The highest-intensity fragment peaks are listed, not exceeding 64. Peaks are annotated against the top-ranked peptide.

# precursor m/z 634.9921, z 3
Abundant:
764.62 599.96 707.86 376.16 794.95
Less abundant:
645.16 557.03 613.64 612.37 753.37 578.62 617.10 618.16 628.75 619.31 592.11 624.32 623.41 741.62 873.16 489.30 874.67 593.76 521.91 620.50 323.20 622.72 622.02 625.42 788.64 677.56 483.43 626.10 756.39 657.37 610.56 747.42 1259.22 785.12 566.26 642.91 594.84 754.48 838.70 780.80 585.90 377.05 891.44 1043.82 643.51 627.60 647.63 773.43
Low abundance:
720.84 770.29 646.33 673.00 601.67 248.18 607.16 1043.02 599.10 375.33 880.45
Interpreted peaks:
- y1, 376.16
- y1+i, 377.05
- y2, 489.30
- b7^2, 578.62
- a3, 607.16
- b3-H2O, 617.10
- b9^2, 707.86
- y4, 747.42
- b10^2, 764.62
- b5, 880.45
Suggested sequence: (tmt)-EM(ox)ENMYIEELK(tmt) - tentative or (tmt)-EMENM(ox)YIEELK(tmt) - tentative
These differ only in where the modification sits.
Neutral mass: 1901.954 Da

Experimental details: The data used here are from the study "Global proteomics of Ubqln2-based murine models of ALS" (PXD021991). Organisms in this study: Homo sapiens and Mus musculus. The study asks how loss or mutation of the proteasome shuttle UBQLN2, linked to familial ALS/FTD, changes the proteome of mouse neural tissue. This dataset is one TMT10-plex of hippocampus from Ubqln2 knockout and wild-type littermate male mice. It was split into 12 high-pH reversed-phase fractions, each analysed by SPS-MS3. Digest: trypsin. Ions fragmented via CID. Fragment masses are of low resolution, good to about 0.5 m/z.